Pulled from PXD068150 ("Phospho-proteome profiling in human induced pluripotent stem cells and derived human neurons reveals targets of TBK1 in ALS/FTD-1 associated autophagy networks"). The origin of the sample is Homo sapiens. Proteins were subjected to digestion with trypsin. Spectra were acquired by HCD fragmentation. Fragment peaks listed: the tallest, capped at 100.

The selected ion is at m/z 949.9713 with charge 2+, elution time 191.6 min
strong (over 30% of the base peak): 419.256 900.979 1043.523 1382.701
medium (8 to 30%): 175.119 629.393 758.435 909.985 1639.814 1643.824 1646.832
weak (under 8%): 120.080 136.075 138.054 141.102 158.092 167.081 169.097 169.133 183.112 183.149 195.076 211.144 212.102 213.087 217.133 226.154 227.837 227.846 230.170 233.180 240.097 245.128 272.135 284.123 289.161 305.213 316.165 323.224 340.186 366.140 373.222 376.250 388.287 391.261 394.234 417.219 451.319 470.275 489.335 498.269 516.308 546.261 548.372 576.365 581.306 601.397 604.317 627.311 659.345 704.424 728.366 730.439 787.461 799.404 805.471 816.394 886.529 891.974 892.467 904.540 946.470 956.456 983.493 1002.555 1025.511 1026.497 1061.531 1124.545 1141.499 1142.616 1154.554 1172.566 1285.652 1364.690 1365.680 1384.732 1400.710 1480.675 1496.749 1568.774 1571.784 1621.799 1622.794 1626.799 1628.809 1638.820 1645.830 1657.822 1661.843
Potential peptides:
  (+304.21)-NPLEPFAS(+79.97)LEQNR (confidence 0.99)
Calculated mass: 1897.9260 Da | Mass error: +1.1 ppm | Explained intensity: 61% | Backbone bonds with an ion: 10 of 12 | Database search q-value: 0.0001 | Organism: Homo sapiens | Observed mass: 1897.928 Da
What each peak is:
p-H3PO4++	900.979
y_9-H3PO4	1043.523
b_1	419.256
y_12-H3PO4	1382.701
b_4	758.435
b_3	629.393
y_1	175.119
y_3	417.219
y_10-H3PO4	1172.566
y_5	659.345
immonium F	120.080
a_1	391.261
tag ion	305.213
internal PL-CO	183.149
b_2	516.308
internal PLE	340.186
internal PL	211.144
y_7-H3PO4	799.404
a_3	601.397
y_9	1141.499
a_4	730.439
y_1-NH3	158.092
y_12	1480.675
y_4	546.261
y_2-NH3	272.135
y_6-H3PO4	728.366
y_8-H3PO4	946.470
y_11-H3PO4	1285.652
internal PF-CO	217.133
y_2	289.161
b_6	1002.555
internal PF	245.128
b_10-H3PO4	1384.732
internal PFA	316.165
b_8-H3PO4	1142.616